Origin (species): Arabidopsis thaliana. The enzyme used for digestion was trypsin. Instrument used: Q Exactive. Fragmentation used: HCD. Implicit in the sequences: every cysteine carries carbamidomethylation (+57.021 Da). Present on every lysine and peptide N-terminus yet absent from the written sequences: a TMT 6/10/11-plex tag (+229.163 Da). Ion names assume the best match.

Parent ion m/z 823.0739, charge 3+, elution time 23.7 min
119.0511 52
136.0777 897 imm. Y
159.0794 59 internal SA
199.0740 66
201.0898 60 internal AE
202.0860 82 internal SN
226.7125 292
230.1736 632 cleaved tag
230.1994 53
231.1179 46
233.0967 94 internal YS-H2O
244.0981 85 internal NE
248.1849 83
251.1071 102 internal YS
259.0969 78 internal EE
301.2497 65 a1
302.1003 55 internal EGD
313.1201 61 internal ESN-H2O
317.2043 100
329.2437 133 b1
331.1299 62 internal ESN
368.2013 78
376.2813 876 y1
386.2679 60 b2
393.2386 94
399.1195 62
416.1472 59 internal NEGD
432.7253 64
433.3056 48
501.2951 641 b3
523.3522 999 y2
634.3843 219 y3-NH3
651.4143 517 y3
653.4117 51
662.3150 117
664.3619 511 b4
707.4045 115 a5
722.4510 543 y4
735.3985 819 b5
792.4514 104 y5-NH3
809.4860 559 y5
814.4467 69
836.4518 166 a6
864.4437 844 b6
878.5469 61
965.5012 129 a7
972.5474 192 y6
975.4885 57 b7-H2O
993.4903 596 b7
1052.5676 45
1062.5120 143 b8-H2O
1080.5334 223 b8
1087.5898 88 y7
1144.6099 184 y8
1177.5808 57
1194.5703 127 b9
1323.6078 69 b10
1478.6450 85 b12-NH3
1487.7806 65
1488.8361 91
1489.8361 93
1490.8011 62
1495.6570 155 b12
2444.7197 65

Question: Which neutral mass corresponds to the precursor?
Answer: The m/z less the proton mass (1.00728), all multiplied by 3, is 2466.200 Da.

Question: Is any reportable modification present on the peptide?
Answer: Negative.

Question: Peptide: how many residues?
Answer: Residue count: 18.

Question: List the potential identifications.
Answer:
* VGDYAEESNEGDYSAQFK | 0.99

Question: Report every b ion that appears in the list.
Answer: b1, b2, b3, b4, b5, b6, b7, b8, b9, b10 and b12.

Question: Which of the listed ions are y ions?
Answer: y1, y2, y3, y4, y5, y6, y7 and y8.

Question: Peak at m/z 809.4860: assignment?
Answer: m/z 809.4860 represents y5, namely the last 5 residues (SAQFK), charge 1+.

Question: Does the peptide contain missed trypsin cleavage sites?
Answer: It has none.